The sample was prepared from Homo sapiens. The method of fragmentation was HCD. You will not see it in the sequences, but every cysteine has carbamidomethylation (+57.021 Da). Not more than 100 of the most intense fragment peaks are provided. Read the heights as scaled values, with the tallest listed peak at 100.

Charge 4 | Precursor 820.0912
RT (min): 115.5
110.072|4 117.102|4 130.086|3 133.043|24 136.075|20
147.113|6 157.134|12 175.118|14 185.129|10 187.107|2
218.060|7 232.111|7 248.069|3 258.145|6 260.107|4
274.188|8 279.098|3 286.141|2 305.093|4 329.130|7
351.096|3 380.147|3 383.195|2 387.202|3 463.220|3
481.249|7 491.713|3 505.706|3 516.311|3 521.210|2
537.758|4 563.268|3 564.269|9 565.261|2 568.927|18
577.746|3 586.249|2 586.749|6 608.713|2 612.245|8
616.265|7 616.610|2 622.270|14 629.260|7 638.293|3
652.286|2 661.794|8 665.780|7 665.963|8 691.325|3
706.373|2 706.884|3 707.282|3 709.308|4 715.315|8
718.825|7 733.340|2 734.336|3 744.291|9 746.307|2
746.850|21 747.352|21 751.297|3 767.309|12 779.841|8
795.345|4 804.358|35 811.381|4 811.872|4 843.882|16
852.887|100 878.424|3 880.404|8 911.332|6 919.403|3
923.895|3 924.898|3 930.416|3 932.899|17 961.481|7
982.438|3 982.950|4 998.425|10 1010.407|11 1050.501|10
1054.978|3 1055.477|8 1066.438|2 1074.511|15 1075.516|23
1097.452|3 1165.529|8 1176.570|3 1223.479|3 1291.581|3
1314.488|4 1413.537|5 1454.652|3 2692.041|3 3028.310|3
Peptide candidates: {"GYYHTECVSGCVCPDGLMDDGRGGCVVEK": "almost certain, 99%"}
Formula: C133H205N39O48S5
Calculated mass: 3276.3403 Da
Precursor error: -1.4 ppm
Explained intensity: 55%
Protein: Mucin-2 (MUC2, Q02817)
Residues: 790-818
Protein's organism: Homo sapiens
Neutral mass: 3276.336 Da
Assignments: 147.113: y(1) | 961.481: y(9) | 481.249: y(9)++ | 661.794: y(12)++ | 746.850: y(14)++ | 804.358: y(15)++ | 852.887: y(16)++ | 568.927: y(16)+++ | 932.899: y(17)++ | 982.438: y(18)++ | 521.210: b(4) | 622.270: b(5) | 751.297: b(6) | 911.332: b(7) | 1010.407: b(8) | 505.706: b(8)++ | 1097.452: b(9) | 1314.488: b(11) | 1413.537: b(12) | 707.282: b(12)++ | 130.086: y(1)-NH3 | 258.145: y(2)-H2O | 795.345: y(15)-H2O++ | 843.882: y(16)-H2O++ | 923.895: y(17)-H2O++ | 187.107: internal-VS | 218.060: internal-GC | 232.111: internal-CV-CO | 260.107: internal-CV | 286.141: internal-DGL | 305.093: internal-SGC | 383.195: internal-PDGL | 629.260: internal-PDGLMD | 110.072: H immonium | 133.043: C(cam) immonium | 136.075: Y immonium | 747.352: y(14)++ isotope